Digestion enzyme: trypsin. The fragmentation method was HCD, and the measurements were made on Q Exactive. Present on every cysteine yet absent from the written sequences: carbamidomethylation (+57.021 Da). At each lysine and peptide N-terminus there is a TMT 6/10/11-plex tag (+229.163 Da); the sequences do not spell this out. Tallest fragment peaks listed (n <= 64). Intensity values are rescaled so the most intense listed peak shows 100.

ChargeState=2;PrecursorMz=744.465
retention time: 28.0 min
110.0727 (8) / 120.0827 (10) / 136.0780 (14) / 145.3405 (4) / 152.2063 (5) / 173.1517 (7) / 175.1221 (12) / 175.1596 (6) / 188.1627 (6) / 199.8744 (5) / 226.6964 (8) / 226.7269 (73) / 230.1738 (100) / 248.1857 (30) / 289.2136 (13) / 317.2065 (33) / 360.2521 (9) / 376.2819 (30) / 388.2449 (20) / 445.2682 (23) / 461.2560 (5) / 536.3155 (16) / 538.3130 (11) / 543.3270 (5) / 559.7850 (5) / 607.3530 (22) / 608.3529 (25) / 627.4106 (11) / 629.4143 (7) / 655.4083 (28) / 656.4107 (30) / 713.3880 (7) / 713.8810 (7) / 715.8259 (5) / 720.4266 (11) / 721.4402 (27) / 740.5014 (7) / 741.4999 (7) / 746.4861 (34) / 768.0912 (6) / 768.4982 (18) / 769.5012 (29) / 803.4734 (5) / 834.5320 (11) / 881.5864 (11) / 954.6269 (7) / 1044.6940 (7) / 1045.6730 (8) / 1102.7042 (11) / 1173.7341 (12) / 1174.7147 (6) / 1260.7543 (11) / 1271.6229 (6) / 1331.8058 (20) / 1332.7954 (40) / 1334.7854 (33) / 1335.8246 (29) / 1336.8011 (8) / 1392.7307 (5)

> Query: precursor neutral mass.
M = (m/z − 1.00728) × 2 = 1486.915 Da.

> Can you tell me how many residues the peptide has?
It has 10 residues.

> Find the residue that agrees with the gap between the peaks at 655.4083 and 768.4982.
Gap 113.0899: leucine or isoleucine (L/I), residue mass 113.0841.

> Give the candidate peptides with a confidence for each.
SAGPLIIACK (0.99)

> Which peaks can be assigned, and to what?
230.1738 [intact tag], 289.2136 [a1], 317.2065 [b1], 360.2521 [a2], 376.2819 [y1], 388.2449 [b2], 445.2682 [b3], 536.3155 [y2], 607.3530 [y3], 627.4106 [a5], 655.4083 [b5], 740.5014 [a6], 768.4982 [b6], 881.5864 [b7]

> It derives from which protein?
Succinate--CoA ligase [ADP-forming] subunit beta, mitochondrial (At2g20420, O82662), residues 152 to 161 (shared; other genes: 2).

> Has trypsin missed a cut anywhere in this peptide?
The peptide contains none.